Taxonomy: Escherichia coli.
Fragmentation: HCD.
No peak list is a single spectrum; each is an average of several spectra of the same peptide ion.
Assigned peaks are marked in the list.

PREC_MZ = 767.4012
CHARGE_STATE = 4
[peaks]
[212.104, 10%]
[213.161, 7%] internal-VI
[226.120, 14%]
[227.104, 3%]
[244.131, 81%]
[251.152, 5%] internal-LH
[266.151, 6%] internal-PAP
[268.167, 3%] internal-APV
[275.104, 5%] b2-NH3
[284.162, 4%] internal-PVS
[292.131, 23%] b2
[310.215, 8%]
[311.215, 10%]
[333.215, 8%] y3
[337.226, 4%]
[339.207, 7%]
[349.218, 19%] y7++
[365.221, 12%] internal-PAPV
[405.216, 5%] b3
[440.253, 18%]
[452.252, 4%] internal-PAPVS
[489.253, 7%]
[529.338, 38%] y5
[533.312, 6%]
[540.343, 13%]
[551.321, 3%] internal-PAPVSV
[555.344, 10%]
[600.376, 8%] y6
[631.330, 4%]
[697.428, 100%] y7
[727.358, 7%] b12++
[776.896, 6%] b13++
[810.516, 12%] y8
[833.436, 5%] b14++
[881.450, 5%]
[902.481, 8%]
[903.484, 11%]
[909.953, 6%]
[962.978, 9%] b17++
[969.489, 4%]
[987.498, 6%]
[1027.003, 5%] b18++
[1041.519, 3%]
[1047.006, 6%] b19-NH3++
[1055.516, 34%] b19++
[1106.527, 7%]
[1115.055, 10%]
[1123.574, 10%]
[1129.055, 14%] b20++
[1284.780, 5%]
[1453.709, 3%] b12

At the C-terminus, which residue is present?
Lysine, written K.

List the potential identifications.
YQLQMNDGRPLHVISGDQGFLPAPVSVK
Certainty: confident

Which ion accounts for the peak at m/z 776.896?
The m/z 776.896 peak is b13++, meaning the first 13 residues (YQLQMNDGRPLHV), charge 2+.

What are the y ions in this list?
y3, y5, y6, y7 and y8.